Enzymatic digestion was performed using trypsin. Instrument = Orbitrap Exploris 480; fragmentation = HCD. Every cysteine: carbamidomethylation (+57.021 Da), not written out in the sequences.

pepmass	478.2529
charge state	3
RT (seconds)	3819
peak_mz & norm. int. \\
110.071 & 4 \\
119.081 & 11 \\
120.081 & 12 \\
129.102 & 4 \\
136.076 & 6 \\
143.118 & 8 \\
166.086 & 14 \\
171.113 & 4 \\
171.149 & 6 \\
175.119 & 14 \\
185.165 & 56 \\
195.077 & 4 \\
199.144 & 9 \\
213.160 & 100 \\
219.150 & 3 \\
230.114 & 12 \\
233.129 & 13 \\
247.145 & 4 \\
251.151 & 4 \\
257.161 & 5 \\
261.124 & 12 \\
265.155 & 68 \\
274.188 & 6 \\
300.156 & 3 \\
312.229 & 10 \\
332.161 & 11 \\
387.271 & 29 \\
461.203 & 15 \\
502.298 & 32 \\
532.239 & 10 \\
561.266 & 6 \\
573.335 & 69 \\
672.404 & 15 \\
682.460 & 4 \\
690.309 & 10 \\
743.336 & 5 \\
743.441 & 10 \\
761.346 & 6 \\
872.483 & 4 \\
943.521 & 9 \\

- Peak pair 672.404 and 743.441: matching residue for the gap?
  The observed gap, 71.037, agrees with the residue mass of alanine (A), 71.037.

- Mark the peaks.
  175.119: y1 +R
274.188: y2 +V
387.271: y3 +L
502.298: y4 +D
573.335: y5 +A
672.404: y6 +V
743.441: y7 +A
872.483: y8 +E
943.521: y9 +A
230.114: b2 +TQ
561.266: b5 +PYA
690.309: b6 +E
761.346: b7 +A
257.161: y2-NH3
743.336: b7-H2O
300.156: internal EAV
332.161: internal PYA
461.203: internal PYAE
532.239: internal PYAEA
136.076: imm(Y)

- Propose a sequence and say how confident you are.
  TQPYAEAVADLVR
Estimated confidence: high, 99%

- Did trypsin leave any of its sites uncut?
  Missed sites: 0.